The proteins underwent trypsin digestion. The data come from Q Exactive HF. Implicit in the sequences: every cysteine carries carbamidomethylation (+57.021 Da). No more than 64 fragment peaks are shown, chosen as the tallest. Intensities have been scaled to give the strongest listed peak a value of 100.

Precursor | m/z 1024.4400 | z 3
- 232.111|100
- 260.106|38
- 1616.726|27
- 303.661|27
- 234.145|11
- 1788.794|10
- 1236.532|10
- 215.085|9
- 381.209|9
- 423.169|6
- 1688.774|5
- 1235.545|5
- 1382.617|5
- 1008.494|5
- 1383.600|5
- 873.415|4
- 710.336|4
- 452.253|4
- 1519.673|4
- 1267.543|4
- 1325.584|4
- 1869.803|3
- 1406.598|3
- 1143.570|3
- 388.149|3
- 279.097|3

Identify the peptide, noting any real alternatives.
#1 CVYDSGQDMNITAPHFYQAYEEAFSK: 99%

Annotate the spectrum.
a2: 232.111
b2: 260.106
y13: 1616.726
y2: 234.145
y15: 1788.794
y3: 381.209
b3: 423.169
y10: 1235.545
y11: 1382.617
y17 2+: 1008.494
y7: 873.415
y6: 710.336
y4: 452.253
y12: 1519.673
y22 2+: 1267.543
y24 2+: 1406.598
YD internal: 279.097

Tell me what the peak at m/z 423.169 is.
For m/z 423.169, the assignment is b3: the first 3 residues (CVY), charge 1+.

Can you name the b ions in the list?
b2 and b3.